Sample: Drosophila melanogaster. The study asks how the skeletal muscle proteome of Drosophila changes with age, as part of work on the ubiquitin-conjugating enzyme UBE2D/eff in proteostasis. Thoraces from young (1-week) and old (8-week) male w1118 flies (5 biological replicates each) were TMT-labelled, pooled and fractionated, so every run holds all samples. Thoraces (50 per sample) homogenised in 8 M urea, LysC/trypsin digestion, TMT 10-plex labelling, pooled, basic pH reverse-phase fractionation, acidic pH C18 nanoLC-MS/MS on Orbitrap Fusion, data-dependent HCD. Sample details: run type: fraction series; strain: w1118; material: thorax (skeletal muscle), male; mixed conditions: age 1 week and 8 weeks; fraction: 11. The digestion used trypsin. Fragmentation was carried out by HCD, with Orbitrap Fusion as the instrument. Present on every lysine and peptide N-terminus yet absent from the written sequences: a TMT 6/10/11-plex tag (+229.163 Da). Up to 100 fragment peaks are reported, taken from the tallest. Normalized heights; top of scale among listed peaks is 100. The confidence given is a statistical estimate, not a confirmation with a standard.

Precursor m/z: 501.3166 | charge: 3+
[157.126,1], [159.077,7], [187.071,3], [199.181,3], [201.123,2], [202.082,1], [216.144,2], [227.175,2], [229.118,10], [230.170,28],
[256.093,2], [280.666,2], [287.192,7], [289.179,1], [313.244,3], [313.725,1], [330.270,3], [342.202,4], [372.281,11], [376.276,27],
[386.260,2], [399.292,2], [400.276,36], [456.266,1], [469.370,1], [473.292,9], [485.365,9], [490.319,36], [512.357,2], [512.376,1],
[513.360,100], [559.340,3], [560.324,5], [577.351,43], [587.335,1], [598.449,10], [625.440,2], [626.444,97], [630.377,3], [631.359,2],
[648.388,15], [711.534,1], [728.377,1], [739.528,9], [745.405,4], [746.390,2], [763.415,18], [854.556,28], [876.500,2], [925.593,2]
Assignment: GILLLDASNK (firm, 99%)
Theoretical neutral mass: 1500.9281 Da
Precursor mass error: -0.1 ppm
Explained intensity: 96%
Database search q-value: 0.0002
Observed mass: 1500.928 Da
Fragment ions: y1 = 376.28 | y2 = 490.32 | y3 = 577.35 | y3++ = 289.18 | y4 = 648.39 | y5 = 763.42 | y6 = 876.50 | b1 = 287.19 | b2 = 400.28 | b3 = 513.36 | b4 = 626.44 | b5 = 739.53 | b6 = 854.56 | b7 = 925.59 | y2-NH3 = 473.29 | y3-H2O = 559.34 | y3-NH3 = 560.32 | y3-NH3++ = 280.67 | y4-H2O = 630.38 | y4-NH3 = 631.36 | y5-H2O = 745.41 | y5-NH3 = 746.39 | a2 = 372.28 | a3 = 485.37 | a4 = 598.45 | a5 = 711.53 | internal-AS = 159.08 | internal-DA = 187.07 | internal-IL-CO = 199.18 | internal-LD-CO = 201.12 | internal-SN = 202.08 | internal-IL = 227.18 | internal-LD = 229.12 | internal-LLD = 342.20 | cleaved tag = 230.17